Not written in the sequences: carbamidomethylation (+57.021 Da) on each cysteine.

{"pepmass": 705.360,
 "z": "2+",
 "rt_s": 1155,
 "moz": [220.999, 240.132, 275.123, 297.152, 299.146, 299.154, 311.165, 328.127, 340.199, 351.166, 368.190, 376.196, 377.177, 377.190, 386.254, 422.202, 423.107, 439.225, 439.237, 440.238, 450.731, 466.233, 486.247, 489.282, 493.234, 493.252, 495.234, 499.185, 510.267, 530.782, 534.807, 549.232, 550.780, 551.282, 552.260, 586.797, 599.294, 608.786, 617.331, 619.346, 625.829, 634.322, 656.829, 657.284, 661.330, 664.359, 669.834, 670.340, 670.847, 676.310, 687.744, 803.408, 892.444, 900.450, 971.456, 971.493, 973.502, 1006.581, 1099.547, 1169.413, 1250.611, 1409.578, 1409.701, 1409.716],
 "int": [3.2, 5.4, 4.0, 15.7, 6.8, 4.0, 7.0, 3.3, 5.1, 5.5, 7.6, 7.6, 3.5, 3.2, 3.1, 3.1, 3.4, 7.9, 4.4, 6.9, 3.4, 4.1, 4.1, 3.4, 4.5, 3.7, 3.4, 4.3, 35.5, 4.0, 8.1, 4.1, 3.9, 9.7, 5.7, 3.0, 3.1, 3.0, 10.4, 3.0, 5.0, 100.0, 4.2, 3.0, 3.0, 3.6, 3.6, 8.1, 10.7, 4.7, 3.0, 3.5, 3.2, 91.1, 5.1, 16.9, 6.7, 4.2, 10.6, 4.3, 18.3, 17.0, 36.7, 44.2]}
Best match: AAPAQAPGEQLGGSR
Estimated confidence: almost certain, 99%
Mods: none
Formula: C58H96N20O21
Monoisotopic mass: 1408.7059 Da
Protein match: Chromosome-partitioning protein ParB (parB, B8GW30)
Residues: 31-45
Taxon: Caulobacter vibrioides
Peptide ends: one end was not made by the enzyme
Order not fixed by the main ion series: G8-E9, G12-R15
Fragment ions: y4 at 376.196, y5 at 489.282, y6 at 617.331, y8 at 803.408, y9 at 900.450, y9++ at 450.731, y10 at 971.493, y10++ at 486.247, y11 at 1099.547, y13++ at 634.322, y14++ at 669.834, b3 at 240.132, b4 at 311.165, b5 at 439.225, b6 at 510.267, y13-NH3 at 1250.611, y14-NH3++ at 661.330, b5-NH3 at 422.202, b6-NH3 at 493.234, precursor at 1409.716, APAQ internal at 368.190

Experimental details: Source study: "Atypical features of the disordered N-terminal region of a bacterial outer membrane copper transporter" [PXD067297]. The sample under study is from Caulobacter vibrioides NA1000. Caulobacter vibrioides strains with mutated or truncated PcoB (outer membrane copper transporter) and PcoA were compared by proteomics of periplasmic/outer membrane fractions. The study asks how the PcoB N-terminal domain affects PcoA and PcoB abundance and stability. Experimental condition: strain: NA1000; medium: PYE. Proteins were proteolysed with trypsin. Source instrument: timsTOF Pro.